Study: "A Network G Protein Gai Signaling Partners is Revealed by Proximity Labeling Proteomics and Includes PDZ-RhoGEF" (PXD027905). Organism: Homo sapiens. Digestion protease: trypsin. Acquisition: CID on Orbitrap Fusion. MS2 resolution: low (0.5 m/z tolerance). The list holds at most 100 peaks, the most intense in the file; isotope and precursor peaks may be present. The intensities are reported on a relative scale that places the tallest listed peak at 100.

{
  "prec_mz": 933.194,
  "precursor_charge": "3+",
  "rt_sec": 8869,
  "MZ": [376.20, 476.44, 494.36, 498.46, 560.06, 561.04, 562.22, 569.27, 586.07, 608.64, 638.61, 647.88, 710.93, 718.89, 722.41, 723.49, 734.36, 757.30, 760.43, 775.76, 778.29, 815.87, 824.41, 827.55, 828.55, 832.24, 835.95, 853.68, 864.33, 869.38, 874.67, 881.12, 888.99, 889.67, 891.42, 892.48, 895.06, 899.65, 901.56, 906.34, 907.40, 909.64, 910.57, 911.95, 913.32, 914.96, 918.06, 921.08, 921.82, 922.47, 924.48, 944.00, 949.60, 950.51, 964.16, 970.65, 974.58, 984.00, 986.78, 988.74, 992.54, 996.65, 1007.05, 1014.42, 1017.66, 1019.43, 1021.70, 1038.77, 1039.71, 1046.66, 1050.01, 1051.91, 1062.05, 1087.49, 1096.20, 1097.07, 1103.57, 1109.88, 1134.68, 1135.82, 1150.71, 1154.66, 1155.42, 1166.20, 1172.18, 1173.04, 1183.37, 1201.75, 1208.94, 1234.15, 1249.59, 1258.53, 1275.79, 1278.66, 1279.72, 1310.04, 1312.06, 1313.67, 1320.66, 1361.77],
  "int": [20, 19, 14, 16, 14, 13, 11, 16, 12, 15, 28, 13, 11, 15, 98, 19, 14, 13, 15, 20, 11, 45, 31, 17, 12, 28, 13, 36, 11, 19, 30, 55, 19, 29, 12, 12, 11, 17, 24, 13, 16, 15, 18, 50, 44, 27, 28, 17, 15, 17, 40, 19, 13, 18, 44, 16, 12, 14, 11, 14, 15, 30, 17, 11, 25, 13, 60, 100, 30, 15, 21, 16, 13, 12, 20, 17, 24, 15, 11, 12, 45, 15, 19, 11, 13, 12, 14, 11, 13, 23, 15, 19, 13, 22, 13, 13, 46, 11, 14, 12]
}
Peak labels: b2-H2O or y8++ at 476.44 | b2 at 494.36 | y4 at 498.46 | y12++ at 638.61 | b4 at 722.41 | b4 isotope at 723.49 | y15++ at 824.41 | b13++ at 874.67 | b14++ at 924.48 | b6 at 1021.70 | y18++ at 1038.77 | y19++ at 1096.20 | b7 or b18++ at 1150.71 | y12 at 1275.79 | b8 at 1278.66 | b8 isotope at 1279.72 | b21++ at 1312.06
Best match: [+229.1629]-TYLDWLEQPFPGAVPSLRPLLR
Certainty: almost certain, 99%
Alternative assignments: nothing close
Monoisotopic mass: 2796.5530 Da
Bonds covered: 11 of 21
Measured neutral mass: 2796.560 Da
Residues whose order the peaks leave open: T1-Y2, W5-L6, P9-F10, P11-A13, P15-R18, P19-L21